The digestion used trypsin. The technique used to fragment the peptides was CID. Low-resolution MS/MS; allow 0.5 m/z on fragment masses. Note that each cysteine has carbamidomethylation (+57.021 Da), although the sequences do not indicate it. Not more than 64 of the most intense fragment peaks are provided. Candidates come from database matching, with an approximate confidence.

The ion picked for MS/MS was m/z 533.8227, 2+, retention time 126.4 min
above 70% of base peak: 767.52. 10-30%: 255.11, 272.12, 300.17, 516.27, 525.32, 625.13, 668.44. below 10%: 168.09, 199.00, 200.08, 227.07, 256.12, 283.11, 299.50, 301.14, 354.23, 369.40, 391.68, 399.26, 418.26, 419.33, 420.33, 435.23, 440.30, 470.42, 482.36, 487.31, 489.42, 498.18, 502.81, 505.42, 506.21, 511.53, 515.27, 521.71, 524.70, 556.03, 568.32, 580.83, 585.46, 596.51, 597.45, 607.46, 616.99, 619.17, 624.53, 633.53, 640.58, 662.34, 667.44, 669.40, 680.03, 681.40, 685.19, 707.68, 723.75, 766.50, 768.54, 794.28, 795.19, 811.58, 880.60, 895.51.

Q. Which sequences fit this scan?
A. WLVADLLTK(+8), secure

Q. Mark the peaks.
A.
767.52  y(7)
668.44  y(6)
300.17  b(2)
272.12  a(2)
399.26  b(3)
880.60  y(8)
681.40  b(6)-NH3
597.45  y(5)
482.36  y(4)
568.32  b(5)-NH3
369.40  y(3)
895.51  b(8)-NH3
470.42  b(4)
669.40  y(6) M+1
768.54  y(7) M+1

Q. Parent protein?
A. Protein/nucleic acid deglycase HchA (hchA, A6QEK3), residues 237 to 245.

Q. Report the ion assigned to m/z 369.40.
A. The ion at m/z 369.40 is y(3), corresponding to the last 3 residues (LTK), charge 1+.

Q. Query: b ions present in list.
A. b2, b3 and b4.